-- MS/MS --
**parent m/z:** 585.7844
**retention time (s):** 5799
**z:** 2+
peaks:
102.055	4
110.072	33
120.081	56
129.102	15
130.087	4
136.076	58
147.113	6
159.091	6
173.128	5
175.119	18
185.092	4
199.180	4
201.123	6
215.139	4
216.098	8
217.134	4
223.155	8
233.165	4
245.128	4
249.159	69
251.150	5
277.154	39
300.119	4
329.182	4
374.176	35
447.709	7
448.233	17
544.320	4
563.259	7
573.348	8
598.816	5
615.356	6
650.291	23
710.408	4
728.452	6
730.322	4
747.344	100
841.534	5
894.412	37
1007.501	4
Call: YLFPSDLC(cam)R
Confidence: almost certain
Chemical formula: C53H79N13O15S
Precursor error: +0.3 ppm
Organism: Mus musculus
Residues the ladder does not order: L7-C8
Peak assignments:
- imm(F), 120.081
- imm(Y), 136.076
- y1+, 175.119
- internal-PS, 185.092
- internal-FP-CO, 217.134
- internal-FP, 245.128
- a2+, 249.159
- b2+, 277.154
- internal-PSD, 300.119
- y6++, 374.176
- y7++, 447.709
- y3+, 448.233
- y4+, 563.259
- y5+, 650.291
- y6-NH3+, 730.322
- y6+, 747.344
- y7+, 894.412
- y8+, 1007.501

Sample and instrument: In terms of species, the sample is from Mus musculus. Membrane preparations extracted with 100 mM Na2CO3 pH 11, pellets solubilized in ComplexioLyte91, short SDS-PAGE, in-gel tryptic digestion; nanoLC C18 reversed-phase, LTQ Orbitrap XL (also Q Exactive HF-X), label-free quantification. Conditions of this sample: genotype: wild type; material: spleen; extract: integral membrane fraction (carbonate-extracted); time: adult. Digestion was done with trypsin.